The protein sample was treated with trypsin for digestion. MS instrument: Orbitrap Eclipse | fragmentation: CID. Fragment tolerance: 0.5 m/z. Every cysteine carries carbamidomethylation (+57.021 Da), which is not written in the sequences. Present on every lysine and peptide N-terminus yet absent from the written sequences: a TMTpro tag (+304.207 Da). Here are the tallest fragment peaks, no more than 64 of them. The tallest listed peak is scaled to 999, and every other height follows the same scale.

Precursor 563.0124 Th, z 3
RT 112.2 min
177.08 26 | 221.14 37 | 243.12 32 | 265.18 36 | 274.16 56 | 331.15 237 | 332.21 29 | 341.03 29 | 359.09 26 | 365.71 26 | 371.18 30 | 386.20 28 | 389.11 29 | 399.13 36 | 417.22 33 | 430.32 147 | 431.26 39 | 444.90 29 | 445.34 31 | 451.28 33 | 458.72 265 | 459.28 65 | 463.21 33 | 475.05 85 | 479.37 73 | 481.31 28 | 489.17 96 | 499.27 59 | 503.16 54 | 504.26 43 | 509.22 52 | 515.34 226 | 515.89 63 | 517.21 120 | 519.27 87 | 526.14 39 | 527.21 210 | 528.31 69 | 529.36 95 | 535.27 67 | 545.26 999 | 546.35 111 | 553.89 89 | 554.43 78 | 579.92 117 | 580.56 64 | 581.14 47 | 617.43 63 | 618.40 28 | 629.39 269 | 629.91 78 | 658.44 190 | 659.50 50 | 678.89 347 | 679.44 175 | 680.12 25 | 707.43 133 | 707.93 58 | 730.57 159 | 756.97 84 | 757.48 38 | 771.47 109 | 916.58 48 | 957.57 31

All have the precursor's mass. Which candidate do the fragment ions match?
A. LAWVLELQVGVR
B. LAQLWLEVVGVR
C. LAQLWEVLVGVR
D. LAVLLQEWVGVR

B (LAQLWLEVVGVR). The number of matched b and y ions is 4 for A, 14 for B, 11 for C and 4 for D.

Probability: 0.99
Ions assigned: 265.18 [y5^2+], 274.16 [y2], 331.15 [y3], 430.32 [y4], 431.26 [y4 13C], 479.37 [y8^2+], 515.34 [b6^2+], 529.36 [y5], 579.92 [b7^2+], 617.43 [b3], 618.40 [b3 13C], 629.39 [b8^2+], 658.44 [y6], 659.50 [y6 13C], 678.89 [b9^2+], 707.43 [b10^2+], 730.57 [b4], 756.97 [b11^2+], 771.47 [y7], 916.58 [b5], 957.57 [y8]